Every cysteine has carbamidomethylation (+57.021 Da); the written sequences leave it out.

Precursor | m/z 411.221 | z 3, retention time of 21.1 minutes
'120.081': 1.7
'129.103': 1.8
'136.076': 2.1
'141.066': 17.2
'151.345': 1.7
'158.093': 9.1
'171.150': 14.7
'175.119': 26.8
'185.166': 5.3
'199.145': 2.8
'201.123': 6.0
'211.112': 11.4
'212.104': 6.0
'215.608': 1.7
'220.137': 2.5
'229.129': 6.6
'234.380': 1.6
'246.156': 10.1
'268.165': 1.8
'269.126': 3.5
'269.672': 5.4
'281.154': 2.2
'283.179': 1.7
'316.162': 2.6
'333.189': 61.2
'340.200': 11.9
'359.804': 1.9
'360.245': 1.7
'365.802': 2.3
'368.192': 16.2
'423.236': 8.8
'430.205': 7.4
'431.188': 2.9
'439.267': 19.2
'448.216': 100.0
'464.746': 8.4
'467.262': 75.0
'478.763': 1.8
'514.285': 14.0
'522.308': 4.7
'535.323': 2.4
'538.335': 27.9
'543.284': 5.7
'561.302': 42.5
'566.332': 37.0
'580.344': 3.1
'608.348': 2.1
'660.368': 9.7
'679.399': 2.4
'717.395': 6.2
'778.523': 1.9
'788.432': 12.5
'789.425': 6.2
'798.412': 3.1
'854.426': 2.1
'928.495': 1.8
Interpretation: MQGIEVGALSAR (prob. 0.90)
Modifications: none
Chemical formula: C51H90N16O17S
Share of listed intensity explained: 19%
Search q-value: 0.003
Species: Brucella abortus
Precursor neutral mass: 1230.641 Da
Stretches of unproven order: M1-I4, E5-L9
Assignments:
'120.081': 1.7 ?
'129.103': 1.8 ?
'136.076': 2.1 ?
'141.066': 17.2 ?
'151.345': 1.7 ?
'158.093': 9.1 y1-NH3
'171.150': 14.7 ?
'175.119': 26.8 y1
'185.166': 5.3 ?
'199.145': 2.8 ?
'201.123': 6.0 ?
'211.112': 11.4 ?
'212.104': 6.0 ?
'215.608': 1.7 ?
'220.137': 2.5 ?
'229.129': 6.6 y2-NH3
'234.380': 1.6 ?
'246.156': 10.1 y2
'268.165': 1.8 ?
'269.126': 3.5 ?
'269.672': 5.4 ?
'281.154': 2.2 ?
'283.179': 1.7 ?
'316.162': 2.6 y3-NH3
'333.189': 61.2 y3
'340.200': 11.9 ?
'359.804': 1.9 ?
'360.245': 1.7 ?
'365.802': 2.3 ?
'368.192': 16.2 ?
'423.236': 8.8 ?
'430.205': 7.4 b4
'431.188': 2.9 ?
'439.267': 19.2 ?
'448.216': 100.0 ?
'464.746': 8.4 ?
'467.262': 75.0 ?
'478.763': 1.8 ?
'514.285': 14.0 ?
'522.308': 4.7 ?
'535.323': 2.4 ?
'538.335': 27.9 ?
'543.284': 5.7 ?
'561.302': 42.5 ?
'566.332': 37.0 ?
'580.344': 3.1 ?
'608.348': 2.1 ?
'660.368': 9.7 ?
'679.399': 2.4 ?
'717.395': 6.2 ?
'778.523': 1.9 ?
'788.432': 12.5 ?
'789.425': 6.2 ?
'798.412': 3.1 ?
'854.426': 2.1 ?
'928.495': 1.8 ?

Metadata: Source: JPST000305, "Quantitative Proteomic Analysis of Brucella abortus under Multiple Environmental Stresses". Sampled organism(s): Brucella abortus. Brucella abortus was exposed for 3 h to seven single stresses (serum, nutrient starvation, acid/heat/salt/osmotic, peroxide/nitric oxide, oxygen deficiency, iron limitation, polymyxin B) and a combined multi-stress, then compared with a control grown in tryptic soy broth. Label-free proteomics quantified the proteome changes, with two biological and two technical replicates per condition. Conditions of this sample: strain: 104-M; material: cells. Enzymatic digestion was performed using trypsin. Spectrometer: Q Exactive.